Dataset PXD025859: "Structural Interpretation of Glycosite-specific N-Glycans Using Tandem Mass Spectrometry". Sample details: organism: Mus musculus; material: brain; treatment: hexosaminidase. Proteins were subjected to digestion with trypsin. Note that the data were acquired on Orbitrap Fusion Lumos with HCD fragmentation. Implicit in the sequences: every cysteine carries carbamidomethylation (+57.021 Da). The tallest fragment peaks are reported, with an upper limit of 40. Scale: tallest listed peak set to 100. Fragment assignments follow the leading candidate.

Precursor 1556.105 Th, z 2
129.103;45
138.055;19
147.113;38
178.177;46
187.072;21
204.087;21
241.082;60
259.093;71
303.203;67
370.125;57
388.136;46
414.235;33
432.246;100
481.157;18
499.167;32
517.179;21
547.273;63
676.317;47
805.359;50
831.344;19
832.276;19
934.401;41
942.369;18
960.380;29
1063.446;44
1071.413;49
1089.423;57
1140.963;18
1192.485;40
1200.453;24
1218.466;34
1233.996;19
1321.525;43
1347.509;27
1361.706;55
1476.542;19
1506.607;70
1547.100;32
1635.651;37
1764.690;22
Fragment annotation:
y1-H2O	129.103
y1	147.113
internal EG	187.072
b2-H2O	241.082
b2	259.093
y3	303.203
b3-H2O	370.125
b3	388.136
y4-H2O	414.235
y4	432.246
b4-H2O	499.167
b4	517.179
y5	547.273
y6	676.317
y7	805.359
y8	934.401
b8-H2O	942.369
b8	960.380
y9	1063.446
b9-H2O	1071.413
b9	1089.423
y10	1192.485
b10-H2O	1200.453
b10	1218.466
y11	1321.525
b11	1347.509
b12	1476.542
y13	1506.607
p-H2O^2+	1547.100
y14	1635.651
y15	1764.690
Sequences that fit: {"EEEEEGEKEEEEEGQEEEEEEDEGVK": "secure, 99%"}
Formula: C122H183N29O66 | Bond coverage: 19 of 25 | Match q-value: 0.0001 | Protein: Neurofilament medium polypeptide (Nefm, P08553) | Protein positions: 511-536 | Measured neutral mass: 3110.195 Da | Order not shown by the fragments: E5-K8, G14-Q15, G24-V25